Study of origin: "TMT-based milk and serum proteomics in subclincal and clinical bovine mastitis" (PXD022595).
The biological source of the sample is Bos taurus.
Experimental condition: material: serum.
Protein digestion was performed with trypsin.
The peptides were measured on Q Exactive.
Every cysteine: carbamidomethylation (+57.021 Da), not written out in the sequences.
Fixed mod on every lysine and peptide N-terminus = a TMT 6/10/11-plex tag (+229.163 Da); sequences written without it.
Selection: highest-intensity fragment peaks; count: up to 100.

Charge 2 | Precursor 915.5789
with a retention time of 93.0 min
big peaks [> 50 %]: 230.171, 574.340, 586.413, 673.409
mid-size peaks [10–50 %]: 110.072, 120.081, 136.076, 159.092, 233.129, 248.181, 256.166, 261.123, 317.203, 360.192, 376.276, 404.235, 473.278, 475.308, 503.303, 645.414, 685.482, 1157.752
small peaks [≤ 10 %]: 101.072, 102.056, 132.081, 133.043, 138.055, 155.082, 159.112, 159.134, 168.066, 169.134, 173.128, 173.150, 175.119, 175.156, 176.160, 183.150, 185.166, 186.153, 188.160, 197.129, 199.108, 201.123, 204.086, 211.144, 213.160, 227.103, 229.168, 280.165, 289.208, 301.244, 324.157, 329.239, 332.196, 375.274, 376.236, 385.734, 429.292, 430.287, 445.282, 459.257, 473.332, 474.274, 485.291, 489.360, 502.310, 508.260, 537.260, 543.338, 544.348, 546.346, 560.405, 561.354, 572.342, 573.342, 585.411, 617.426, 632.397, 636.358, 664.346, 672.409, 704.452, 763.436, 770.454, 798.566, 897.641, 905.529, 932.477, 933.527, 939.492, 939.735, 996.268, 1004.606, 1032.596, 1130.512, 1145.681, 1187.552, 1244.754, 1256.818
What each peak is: 136.076 Imm-Y; 169.134 internal-VP-CO; 183.150 internal-PL-CO; 185.166 internal-VI-CO; 197.129 internal-VP; 211.144 internal-PL; 213.160 internal-VI; 230.171 tag ion; 233.129 internal-PY-CO; 261.123 internal-PY; 289.208 a1; 317.203 b1; 360.192 internal-VPY; 376.236 a2; 376.276 y1; 404.235 b2; 459.257 internal-VPYV; 473.278 internal-PYVI; 475.308 a3; 485.291 b3-H2O; 489.360 y2; 503.303 b3; 546.346 a4; 572.342 internal-PYVIV; 574.340 b4; 586.413 y3; 645.414 a5; 673.409 b5; 685.482 y4; 798.566 y5; 897.641 y6; 905.529 a7; 933.527 b7; 1004.606 a8; 1032.596 b8; 1145.681 b9; 1157.752 y8; 1244.754 b10; 1256.818 y9
ID: SSVAVPYVIVPLK
Posterior probability: 0.99
Formula: C82[13C]8H150N16[15N]2O21
Monoisotopic mass: 1829.1432 Da
Explained intensity: 73%
Backbone bonds with an ion: 11 of 12
From protein: Complement C3 (C3, Q2UVX4)
Residues the ladder does not order: P6-Y7